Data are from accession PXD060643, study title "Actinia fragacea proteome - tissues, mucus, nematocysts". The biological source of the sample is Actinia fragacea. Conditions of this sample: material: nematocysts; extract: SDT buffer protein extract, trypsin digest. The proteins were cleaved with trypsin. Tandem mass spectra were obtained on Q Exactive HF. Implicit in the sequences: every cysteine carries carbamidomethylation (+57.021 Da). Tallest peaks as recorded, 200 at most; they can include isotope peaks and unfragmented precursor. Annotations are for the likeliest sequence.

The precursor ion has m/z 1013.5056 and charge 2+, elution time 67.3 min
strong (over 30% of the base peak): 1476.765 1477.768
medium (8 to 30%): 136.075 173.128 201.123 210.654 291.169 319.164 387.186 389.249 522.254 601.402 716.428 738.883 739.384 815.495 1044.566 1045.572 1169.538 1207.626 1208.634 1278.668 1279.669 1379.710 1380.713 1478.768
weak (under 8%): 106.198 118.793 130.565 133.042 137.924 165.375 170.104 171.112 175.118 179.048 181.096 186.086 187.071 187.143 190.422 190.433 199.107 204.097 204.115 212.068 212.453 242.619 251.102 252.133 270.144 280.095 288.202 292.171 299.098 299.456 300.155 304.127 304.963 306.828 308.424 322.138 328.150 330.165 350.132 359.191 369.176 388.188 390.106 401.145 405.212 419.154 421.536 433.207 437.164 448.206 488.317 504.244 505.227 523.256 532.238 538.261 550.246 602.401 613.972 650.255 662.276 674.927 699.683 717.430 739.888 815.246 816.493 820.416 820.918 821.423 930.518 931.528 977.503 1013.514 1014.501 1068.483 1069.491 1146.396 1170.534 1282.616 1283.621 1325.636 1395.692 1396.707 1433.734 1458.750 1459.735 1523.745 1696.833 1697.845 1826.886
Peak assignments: y1 +R 175.118, y2 +I 288.202, y3 +T 389.249, y4 +V 488.317, y5 +L 601.402, y6 +D 716.428, y7 +V 815.495, y8 +D 930.518, y9 +N 1044.566, y10 +Y 1207.626, y11 +A 1278.668, y12 +T 1379.710, y13 +P 1476.765, y13 2+ 738.883, y14 2+ +Y 820.416, y15 +G 1696.833, b2 +SI 201.123, b3 +E 330.165, b4 +G 387.186, b5 +Y 550.246, y13-H2O 1458.750, y13-NH3 1459.735, b4-H2O 369.176, b5-H2O 532.238, a2 173.128, a4 359.191, a5 522.254, int PT-CO 171.112, int PT-H2O 181.096, int EG 187.071, int PT 199.107, int PTA-H2O 252.133, int PTA 270.144, int IEG 300.155, int EGY 350.132, int YPTA 433.207, int PTAYND 662.276, immonium Y 136.075, b4 M+1 388.188, a5 M+1 523.256, y5 M+1 602.401, y6 M+1 717.430, y13 2+ M+1 739.384, y13 2+ M+2 739.888, y7 M+1 816.493, y14 2+ M+1 820.918, y14 2+ M+2 821.423, y8 M+1 931.528, y9 M+1 1045.572, y10 M+1 1208.634, y11 M+1 1279.669, y12 M+1 1380.713, y13 M+1 1477.768, y13 M+2 1478.768, y15 M+1 1697.845
Proposed peptides:
1) SIEGYPTAYNDVDLVTIR (prob. 0.99)
Modified residues: none
Molecular formula: C90H140N22O31
Protein match: Isocitrate dehydrogenase [NAD] subunit, mitochondrial (LOC116307492, A0A6P8J9X2)
Residues: 146-163
Observed mass: 2024.997 Da
Order taken from the database: S1-I2